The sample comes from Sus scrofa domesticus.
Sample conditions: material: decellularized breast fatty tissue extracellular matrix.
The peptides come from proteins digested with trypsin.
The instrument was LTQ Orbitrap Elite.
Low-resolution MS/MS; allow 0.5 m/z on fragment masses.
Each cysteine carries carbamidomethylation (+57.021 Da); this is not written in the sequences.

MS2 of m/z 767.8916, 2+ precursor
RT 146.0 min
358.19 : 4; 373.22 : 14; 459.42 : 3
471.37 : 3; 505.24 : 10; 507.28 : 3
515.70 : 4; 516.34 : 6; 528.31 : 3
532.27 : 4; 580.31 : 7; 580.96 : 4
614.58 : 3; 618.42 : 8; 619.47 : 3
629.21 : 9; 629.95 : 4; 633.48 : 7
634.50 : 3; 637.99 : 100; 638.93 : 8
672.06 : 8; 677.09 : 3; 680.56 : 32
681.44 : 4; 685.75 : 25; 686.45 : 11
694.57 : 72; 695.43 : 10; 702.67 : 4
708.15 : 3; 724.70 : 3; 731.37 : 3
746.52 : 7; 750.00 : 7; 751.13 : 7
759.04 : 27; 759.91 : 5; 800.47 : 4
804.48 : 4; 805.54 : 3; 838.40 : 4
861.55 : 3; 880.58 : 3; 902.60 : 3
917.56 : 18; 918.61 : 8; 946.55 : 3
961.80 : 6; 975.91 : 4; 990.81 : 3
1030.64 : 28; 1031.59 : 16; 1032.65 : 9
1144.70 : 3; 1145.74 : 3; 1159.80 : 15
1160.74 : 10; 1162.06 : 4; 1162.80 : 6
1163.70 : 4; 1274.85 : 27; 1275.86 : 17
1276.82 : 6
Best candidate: RLDFTGNLIEDIE (prob. 0.99)
Modifications: none; Formula: C67H107N17O24; Calculated monoisotopic mass: 1533.7675 Da; Precursor mass error: +0.8 ppm; Matched intensity: 59%; Backbone bonds with an ion: 8 of 12; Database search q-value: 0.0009; Organism: Sus scrofa; Observed mass: 1533.769 Da; Residues whose order the peaks leave open: R1-F4, G6-N7
Fragment annotation: 505.24 -> y4+ | 618.42 -> y5+ | 902.60 -> y8+ | 532.27 -> b4+ | 633.48 -> b5+ | 804.48 -> b7+ | 917.56 -> b8+ | 1030.64 -> b9+ | 1159.80 -> b10+ | 1274.85 -> b11+ | 637.99 -> b11++ | 694.57 -> b12++ | 358.19 -> y3-H2O+ | 759.04 -> prec-H2O++ | 619.47 -> y5+ 13C | 634.50 -> b5+ 13C | 805.54 -> b7+ 13C | 918.61 -> b8+ 13C | 1031.59 -> b9+ 13C | 1160.74 -> b10+ 13C | 1275.86 -> b11+ 13C